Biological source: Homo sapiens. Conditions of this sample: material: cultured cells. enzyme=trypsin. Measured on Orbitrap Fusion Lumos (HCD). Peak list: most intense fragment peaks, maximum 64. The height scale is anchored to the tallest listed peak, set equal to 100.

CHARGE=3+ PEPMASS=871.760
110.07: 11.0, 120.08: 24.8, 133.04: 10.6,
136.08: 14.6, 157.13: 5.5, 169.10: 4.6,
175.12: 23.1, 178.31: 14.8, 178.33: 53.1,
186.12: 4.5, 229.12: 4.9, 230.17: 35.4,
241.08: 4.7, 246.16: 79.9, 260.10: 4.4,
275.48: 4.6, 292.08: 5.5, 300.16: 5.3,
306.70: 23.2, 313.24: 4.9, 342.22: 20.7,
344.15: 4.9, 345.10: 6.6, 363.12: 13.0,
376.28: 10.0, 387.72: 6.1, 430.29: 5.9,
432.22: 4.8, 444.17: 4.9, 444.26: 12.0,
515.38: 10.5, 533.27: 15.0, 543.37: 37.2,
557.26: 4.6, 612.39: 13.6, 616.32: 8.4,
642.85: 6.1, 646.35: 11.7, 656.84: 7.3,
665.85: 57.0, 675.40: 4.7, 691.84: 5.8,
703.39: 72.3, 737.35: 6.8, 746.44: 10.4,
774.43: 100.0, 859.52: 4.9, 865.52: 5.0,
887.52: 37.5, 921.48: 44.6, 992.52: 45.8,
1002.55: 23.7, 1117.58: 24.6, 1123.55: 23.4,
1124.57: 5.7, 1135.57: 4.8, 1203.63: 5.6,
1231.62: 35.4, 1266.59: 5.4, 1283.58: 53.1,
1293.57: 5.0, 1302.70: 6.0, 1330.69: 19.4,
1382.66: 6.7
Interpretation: (tmt)-K(lac)IC(cam)ALDDNVC(cam)MAFAGLTADAR [75%]
Observed mass: 2612.258 Da
Ion assignments:
m/z 120.08: imm F
m/z 133.04: imm C(cam)
m/z 175.12: y1
m/z 230.17: tag ion
m/z 246.16: y2
m/z 292.08: internal C(cam)M
m/z 300.16: internal ALD
m/z 344.15: y3-NH3
m/z 345.10: internal DDN
m/z 363.12: internal C(cam)MA
m/z 387.72: b4^2
m/z 430.29: b1
m/z 432.22: y4
m/z 444.17: internal DDNV
m/z 444.26: b5^2
m/z 515.38: a2
m/z 533.27: y5
m/z 543.37: b2
m/z 616.32: b8^2
m/z 646.35: y6
m/z 656.84: b9-H2O^2
m/z 665.85: b9^2
m/z 675.40: a3
m/z 691.84: y13^2
m/z 703.39: y7
m/z 737.35: b10-NH3^2
m/z 746.44: a4
m/z 774.43: b4
m/z 887.52: b5
m/z 921.48: y9
m/z 992.52: y10
m/z 1002.55: b6
m/z 1117.58: b7
m/z 1123.55: y11
m/z 1231.62: b8
m/z 1283.58: y12
m/z 1302.70: a9
m/z 1330.69: b9
m/z 1382.66: y13